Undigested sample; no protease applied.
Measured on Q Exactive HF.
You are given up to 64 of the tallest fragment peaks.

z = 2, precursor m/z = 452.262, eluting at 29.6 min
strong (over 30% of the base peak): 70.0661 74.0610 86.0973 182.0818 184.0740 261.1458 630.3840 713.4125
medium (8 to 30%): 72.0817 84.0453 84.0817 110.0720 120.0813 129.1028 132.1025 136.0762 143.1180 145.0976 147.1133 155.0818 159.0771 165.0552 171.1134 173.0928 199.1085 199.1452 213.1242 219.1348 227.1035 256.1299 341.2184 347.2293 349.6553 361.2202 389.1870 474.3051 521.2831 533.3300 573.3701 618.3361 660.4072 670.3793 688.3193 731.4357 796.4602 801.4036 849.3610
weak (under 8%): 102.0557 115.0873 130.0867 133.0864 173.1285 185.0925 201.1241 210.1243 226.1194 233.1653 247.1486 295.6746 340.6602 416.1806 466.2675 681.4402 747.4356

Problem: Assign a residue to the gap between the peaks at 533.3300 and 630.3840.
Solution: For a gap of 97.0540, the match is proline (P), with residue mass 97.0528.

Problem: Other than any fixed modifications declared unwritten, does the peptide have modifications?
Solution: Negative.

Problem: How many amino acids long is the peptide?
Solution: Its length is 9 residues.

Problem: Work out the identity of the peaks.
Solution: 70.0661 imm. P | 72.0817 imm. V | 74.0610 imm. T | 84.0817 imm. K-NH3 | 129.1028 y(1)-H2O | 130.0867 y(1)-NH3 | 145.0976 a(2) | 147.1133 y(1) | 155.0818 b(2)-H2O | 173.0928 b(2) | 256.1299 b(3)-H2O | 347.2293 y(3) | 533.3300 y(5) | 630.3840 y(6) | 731.4357 y(7)

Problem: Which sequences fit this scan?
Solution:
  ATTPSVTVK (prob. 99%)

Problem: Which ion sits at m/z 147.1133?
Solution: The identity of the m/z 147.1133 peak is y(1): the last residue (K), charge 1+.

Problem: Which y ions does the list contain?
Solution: y1, y3, y5, y6 and y7.

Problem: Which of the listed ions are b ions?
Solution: b2.